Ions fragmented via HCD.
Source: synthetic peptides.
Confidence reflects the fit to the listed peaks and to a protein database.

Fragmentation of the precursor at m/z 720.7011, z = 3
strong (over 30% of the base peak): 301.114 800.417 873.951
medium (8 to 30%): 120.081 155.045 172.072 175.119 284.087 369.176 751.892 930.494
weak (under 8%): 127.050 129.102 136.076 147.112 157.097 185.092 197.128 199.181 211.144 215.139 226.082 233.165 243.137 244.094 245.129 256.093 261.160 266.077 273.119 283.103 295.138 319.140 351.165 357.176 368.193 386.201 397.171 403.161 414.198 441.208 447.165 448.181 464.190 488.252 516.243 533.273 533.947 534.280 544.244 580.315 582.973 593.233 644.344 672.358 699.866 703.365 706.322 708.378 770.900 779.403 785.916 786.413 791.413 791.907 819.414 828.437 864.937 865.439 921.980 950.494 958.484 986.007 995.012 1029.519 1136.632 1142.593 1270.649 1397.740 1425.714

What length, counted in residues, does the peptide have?
18 residues long.

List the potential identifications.
GNEIFPSQQIARLIEC(cam)ER (very strong, 99%)

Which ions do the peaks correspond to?
800.417  y13++
873.951  y14++
301.114  b3
172.072  b2
930.494  y15++
284.087  b3-NH3
175.119  y1
155.045  b2-NH3
751.892  y12++
120.081  F immonium
865.439  y14-NH3++
791.907  y13-NH3++
995.012  y16++
464.190  y3
397.171  b4-NH3
414.198  b4
1029.519  y8-NH3
791.413  y13-H2O++
708.378  y11++
386.201  a4
244.094  int(NE)
819.414  y6
441.208  int(PSQQ)
864.937  y14-H2O++
644.344  y10++
593.233  y4
273.119  a3
580.315  y9++
233.165  int(IF-CO)
283.103  b3-H2O
706.322  y5
986.007  y16-H2O++
226.082  int(NE-H2O)
1142.593  y9-NH3
699.866  y11-NH3++
958.484  y7-NH3
1270.649  y10-NH3
245.129  int(FP)
185.092  int(PS)
357.176  int(NEI)
544.244  b5-NH3
447.165  y3-NH3
261.160  int(IF)
157.097  int(PS-CO)
921.980  y15-NH3++
488.252  y7++
1397.740  y11-H2O

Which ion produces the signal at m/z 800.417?
You are looking at y13++ at m/z 800.417, which corresponds to the last 13 residues (PSQQIARLIECER), charge 2+.